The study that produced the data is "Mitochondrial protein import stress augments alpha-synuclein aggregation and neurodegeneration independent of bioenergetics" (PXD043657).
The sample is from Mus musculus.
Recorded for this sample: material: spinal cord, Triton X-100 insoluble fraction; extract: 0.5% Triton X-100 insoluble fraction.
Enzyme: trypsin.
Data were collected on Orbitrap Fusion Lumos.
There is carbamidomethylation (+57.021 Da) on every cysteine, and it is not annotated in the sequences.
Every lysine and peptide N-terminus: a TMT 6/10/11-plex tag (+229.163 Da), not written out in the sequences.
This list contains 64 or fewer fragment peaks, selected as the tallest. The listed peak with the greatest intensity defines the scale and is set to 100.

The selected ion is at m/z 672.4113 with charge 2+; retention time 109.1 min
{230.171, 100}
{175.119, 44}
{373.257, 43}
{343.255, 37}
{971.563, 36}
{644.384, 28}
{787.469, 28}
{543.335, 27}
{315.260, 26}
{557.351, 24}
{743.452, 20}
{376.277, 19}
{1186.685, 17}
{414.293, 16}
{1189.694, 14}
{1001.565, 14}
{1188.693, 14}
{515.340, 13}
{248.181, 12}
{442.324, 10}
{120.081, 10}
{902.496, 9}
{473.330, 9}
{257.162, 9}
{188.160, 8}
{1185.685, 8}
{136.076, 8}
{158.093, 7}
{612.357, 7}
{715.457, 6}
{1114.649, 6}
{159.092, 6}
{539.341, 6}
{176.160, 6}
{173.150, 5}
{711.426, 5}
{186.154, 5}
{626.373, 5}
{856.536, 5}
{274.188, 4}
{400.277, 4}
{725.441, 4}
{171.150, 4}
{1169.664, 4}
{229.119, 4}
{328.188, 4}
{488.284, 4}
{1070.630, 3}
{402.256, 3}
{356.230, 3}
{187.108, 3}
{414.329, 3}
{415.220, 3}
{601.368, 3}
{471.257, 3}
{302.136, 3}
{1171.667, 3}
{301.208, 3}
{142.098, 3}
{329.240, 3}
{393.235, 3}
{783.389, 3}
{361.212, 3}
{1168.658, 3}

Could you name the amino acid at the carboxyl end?
Arginine, symbol R.

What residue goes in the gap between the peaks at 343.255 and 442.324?
The observed gap, 99.069, agrees with the residue mass of valine (V), 99.068.

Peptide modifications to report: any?
Nope.

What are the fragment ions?
175.119: y1 +R | 274.188: y2 +V | 373.257: y3 +V | 488.284: y4 +D | 601.368: y5 +L | 787.469: y7 +SV | 902.496: y8 +D | 1001.565: y9 +V | 343.255: b1 +L | 442.324: b2 +V | 557.351: b3 +D | 644.384: b4 +S | 743.452: b5 +V | 856.536: b6 +L | 971.563: b7 +D | 1070.630: b8 +V | 158.093: y1-NH3 | 257.162: y2-NH3 | 356.230: y3-NH3 | 471.257: y4-NH3 | 539.341: b3-H2O | 626.373: b4-H2O | 725.441: b5-H2O | 315.260: a1 | 414.329: a2 | 715.457: a5 | 187.108: internal SV | 229.119: internal LD | 302.136: internal VDS | 328.188: internal VLD | 415.220: internal DSVL | 230.171: cleaved tag

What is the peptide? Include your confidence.
LVDSVLDVVR
ID confidence: confident

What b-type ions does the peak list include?
b1, b2, b3, b4, b5, b6, b7 and b8.

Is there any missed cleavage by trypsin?
No.

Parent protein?
Tubulin beta-3 chain (Tubb3, Q9ERD7), residues 112 to 121; it is shared, with other genes numbering 5.